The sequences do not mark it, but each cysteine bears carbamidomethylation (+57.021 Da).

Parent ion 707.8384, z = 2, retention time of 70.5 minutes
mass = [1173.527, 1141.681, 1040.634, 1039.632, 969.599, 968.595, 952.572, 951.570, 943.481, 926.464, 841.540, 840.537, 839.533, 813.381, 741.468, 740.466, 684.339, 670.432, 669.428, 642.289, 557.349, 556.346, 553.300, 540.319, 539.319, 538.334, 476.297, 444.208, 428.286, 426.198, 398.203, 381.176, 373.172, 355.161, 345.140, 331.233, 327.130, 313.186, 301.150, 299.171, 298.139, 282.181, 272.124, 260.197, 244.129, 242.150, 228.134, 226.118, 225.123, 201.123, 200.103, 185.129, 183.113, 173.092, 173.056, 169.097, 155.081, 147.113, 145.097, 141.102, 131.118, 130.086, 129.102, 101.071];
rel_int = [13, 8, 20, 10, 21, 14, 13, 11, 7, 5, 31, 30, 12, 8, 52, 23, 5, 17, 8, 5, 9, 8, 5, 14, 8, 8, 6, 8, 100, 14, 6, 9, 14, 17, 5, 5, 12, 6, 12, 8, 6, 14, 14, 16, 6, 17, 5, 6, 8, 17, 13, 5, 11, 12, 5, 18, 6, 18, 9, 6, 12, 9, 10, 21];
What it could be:
- IQSCLEMTGTFK (90%)
Mods: only the fixed ones | Molecular formula: C60H99N15O20S2 | Calculated monoisotopic mass: 1413.6632 Da | Backbone bonds with an ion: 6 of 11 | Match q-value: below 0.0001 | Protein: long-chain-fatty-acid--CoA ligase (zgc:101540, A0A8C4EJM4) | Residues: 571-582 | Protein's organism: Dicentrarchus labrax | Residues the ladder does not order: I1-Q2, S3-C4, T8-F11
Matched peaks: 101.071 = Q immonium; 129.102 = y(1)-H2O; 130.086 = y(1)-NH3; 147.113 = y(1); 225.123 = b(2)-NH3; 242.150 = b(2); 553.300 = y(5); 642.289 = y(11)-H2O²⁺; 684.339 = y(6); 813.381 = y(7); 926.464 = y(8); 1173.527 = y(10)

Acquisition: The analysed material came from Dicentrarchus labrax. Sample conditions: material: liver; time: 85 days of feeding. Protease: trypsin. Spectra were acquired on Q Exactive.